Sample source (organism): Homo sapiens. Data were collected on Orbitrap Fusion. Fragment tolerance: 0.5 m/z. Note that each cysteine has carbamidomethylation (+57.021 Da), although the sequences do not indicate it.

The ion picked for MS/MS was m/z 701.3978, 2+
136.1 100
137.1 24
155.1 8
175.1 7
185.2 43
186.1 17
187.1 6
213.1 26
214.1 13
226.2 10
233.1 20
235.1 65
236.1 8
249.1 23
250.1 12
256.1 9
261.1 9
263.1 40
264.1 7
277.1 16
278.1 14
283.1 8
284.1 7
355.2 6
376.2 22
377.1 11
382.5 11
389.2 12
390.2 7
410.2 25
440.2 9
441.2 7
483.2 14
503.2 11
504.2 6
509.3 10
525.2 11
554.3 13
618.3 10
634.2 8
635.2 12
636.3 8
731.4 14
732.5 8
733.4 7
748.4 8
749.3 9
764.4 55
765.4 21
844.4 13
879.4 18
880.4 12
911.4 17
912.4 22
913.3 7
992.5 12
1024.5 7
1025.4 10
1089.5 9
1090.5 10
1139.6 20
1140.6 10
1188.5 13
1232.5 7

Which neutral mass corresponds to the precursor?
1400.781 Da, where the mass equals 2 times (m/z − 1.00728).

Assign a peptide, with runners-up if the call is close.
YVFLDPLAGAVTK[Label:13C(6)15N(2)]
Reliability: secure
Alternative assignments: none found

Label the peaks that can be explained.
ion	m/z
y1	155.1
a2	235.1
y2	256.1
b2	263.1
y3	355.2
b3	410.2
y9++	440.2
y5	483.2
y6	554.3
y8	764.4
y8 M+1	765.4
y9	879.4
y9 M+1	880.4
y10	992.5
y11	1139.6
y11 M+1	1140.6

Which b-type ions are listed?
b2 and b3.

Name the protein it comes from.
WASH complex subunit 1 (WASHC1, A8K0Z3), residues 186 to 198; it is shared, with other genes numbering 4.